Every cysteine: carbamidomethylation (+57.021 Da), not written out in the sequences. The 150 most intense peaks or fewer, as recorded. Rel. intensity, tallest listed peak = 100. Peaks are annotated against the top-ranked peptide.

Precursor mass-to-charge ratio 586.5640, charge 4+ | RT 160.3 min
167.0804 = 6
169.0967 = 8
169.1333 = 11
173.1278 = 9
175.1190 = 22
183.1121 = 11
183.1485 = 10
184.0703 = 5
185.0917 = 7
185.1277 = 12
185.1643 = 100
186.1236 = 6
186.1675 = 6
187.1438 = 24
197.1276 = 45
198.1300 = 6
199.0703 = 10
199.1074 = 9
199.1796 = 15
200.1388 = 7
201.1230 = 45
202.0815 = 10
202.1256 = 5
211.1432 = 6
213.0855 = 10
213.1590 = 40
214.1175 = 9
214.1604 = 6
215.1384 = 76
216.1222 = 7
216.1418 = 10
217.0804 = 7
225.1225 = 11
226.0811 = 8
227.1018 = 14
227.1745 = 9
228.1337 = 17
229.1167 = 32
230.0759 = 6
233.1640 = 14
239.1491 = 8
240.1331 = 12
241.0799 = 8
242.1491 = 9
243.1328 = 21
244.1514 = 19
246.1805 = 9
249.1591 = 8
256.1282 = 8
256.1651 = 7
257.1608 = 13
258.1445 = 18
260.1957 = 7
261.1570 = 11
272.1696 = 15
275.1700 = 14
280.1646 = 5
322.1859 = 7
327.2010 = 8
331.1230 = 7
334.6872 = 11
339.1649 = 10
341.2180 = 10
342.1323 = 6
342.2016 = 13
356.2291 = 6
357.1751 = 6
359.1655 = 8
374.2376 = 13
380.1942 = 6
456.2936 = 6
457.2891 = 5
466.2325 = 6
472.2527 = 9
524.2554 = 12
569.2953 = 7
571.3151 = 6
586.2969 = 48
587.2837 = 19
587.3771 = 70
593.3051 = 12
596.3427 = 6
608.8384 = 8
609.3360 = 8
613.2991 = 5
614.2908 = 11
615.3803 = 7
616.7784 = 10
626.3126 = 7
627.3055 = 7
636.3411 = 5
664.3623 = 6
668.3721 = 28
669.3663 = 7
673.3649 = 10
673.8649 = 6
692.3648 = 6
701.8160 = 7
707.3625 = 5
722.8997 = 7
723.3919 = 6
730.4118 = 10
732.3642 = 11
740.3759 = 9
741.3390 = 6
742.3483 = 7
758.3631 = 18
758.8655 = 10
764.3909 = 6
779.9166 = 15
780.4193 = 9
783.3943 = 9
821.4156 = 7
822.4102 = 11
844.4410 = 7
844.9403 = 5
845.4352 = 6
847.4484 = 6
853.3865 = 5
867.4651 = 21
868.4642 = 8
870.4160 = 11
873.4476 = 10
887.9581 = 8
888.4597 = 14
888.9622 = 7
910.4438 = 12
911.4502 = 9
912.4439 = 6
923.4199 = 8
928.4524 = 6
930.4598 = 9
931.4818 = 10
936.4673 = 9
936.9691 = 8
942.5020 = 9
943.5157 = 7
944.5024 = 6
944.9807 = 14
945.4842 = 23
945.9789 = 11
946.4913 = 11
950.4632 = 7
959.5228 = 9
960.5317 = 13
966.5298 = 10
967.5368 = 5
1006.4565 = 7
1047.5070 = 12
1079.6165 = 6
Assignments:
| m/z | ion |
|---|---|
| 275.1700 | y2 +QK |
| 374.2376 | y3 +V |
| 615.3803 | y5 +QI |
| 730.4118 | y6 +D |
| 867.4651 | y7 +H |
| 966.5298 | y8 +V |
| 1079.6165 | y9 +L |
| 608.8384 | y10²⁺ +H |
| 673.3649 | y11²⁺ +E |
| 722.8997 | y12²⁺ +V |
| 779.9166 | y13²⁺ +N |
| 844.4410 | y14²⁺ +E |
| 887.9581 | y15²⁺ +S |
| 944.9807 | y16²⁺ +N |
| 213.1590 | b2 +LV |
| 342.2016 | b3 +E |
| 257.1608 | y2-H2O |
| 258.1445 | y2-NH3 |
| 356.2291 | y3-H2O |
| 664.3623 | y11-H2O²⁺ |
| 936.4673 | y16-NH3²⁺ |
| 185.1643 | a2 |
| 331.1230 | int NSE |
| 339.1649 | int EIN-H2O |
| 341.2180 | int QIV |
| 357.1751 | int EIN |
| 380.1942 | int EHL |
| 186.1675 | a2 13C |
| 214.1604 | b2 13C |
| 609.3360 | y10²⁺ 13C |
| 673.8649 | y11²⁺ 13C |
| 780.4193 | y13²⁺ 13C |
| 844.9403 | y14²⁺ 13C |
| 845.4352 | y14²⁺ 13C2 |
| 868.4642 | y7 13C |
| 888.4597 | y15²⁺ 13C |
| 888.9622 | y15²⁺ 13C2 |
| 936.9691 | y16-NH3²⁺ 13C |
| 945.4842 | y16²⁺ 13C |
| 945.9789 | y16²⁺ 13C2 |
| 967.5368 | y8 13C |
Candidates, best first:
- LVEINSENVEHLVHDQIVQK - almost certain, 99%
Elemental formula: C102H167N29O34; Calculated monoisotopic mass: 2342.2230 Da; Mass error: +1.6 ppm; Share of listed intensity explained: 29%; Protein match: Pdzk1l protein (pdzk1, Q08BE7); Species: Danio rerio; Order taken from the database: L1-V2, Q16-I17, Q19-K20

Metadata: Derived from Danio rerio. The sample: material: whole brain homogenate. Protease: trypsin. Acquisition was done on Q Exactive.